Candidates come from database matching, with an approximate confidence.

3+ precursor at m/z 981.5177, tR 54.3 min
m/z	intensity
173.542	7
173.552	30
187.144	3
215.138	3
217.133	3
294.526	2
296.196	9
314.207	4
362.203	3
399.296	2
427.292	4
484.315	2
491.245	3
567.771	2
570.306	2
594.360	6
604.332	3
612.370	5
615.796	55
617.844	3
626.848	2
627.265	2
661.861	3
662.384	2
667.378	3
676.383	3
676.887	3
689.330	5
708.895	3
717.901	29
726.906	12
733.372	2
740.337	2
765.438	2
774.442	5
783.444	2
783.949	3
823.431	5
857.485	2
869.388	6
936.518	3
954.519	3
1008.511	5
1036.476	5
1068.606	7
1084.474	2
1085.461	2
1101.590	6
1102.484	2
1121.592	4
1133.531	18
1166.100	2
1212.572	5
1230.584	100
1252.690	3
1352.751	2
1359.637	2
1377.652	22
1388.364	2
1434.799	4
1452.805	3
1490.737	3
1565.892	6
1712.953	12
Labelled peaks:
- 1230.58: y11
- 615.80: y11 2+
- 717.90: b14-H2O 2+
- 1377.65: y12
- 1133.53: y10
- 1712.95: b16
- 726.91: b14 2+
- 296.20: b3-H2O
- 1068.61: b10
- 594.36: b6-H2O
- 1565.89: b15
- 1212.57: y11-H2O
- 774.44: b15-H2O 2+
- 689.33: y12 2+
- 1036.48: y9
- 612.37: b6
- 1434.80: b14-H2O
- 314.21: b3
- 427.29: b4
- 1490.74: y13
- 604.33: y5
- 676.89: b13 2+ M+1
- 667.38: b13-H2O 2+
- 1452.81: b14
- 617.84: b12-H2O 2+
- 362.20: y3
- 676.38: b13 2+
- 783.95: b15 2+ M+1
- 491.25: y4
- 1252.69: b12
- 187.14: a2
- 215.14: b2
- 626.85: b12 2+
- 627.27: internal PPSSEE
- 484.32: b5
- 733.37: y6
- 783.44: b15 2+
- 399.30: a4
- 1359.64: y12-H2O
Best match: LTVLGQPK(+57.02)SSPSVTLFPPSSEELETNK (favoured, 70%)
Observed mass: 2941.531 Da

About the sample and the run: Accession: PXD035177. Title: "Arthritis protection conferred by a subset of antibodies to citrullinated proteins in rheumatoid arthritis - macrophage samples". The sample comes from Mus musculus. The study tests whether monoclonal anti-citrullinated protein antibodies from rheumatoid arthritis patients are pathogenic or protective in mouse arthritis models. For this dataset, proteins from LPS-stimulated mouse macrophages were immunoprecipitated with biotinylated monoclonal antibodies (E4, the L2 antibody and the E4 mutant) to compare which proteins each antibody binds. Recorded for this sample: material: macrophage protein extract; treatment: LPS stimulation overnight; dose: 500 ng/ml LPS; extract: immunoprecipitation with biotinylated monoclonal antibody. Protein digestion was performed with trypsin. The peptide ions were fragmented by HCD; the mass spectrometer was Orbitrap Fusion Lumos.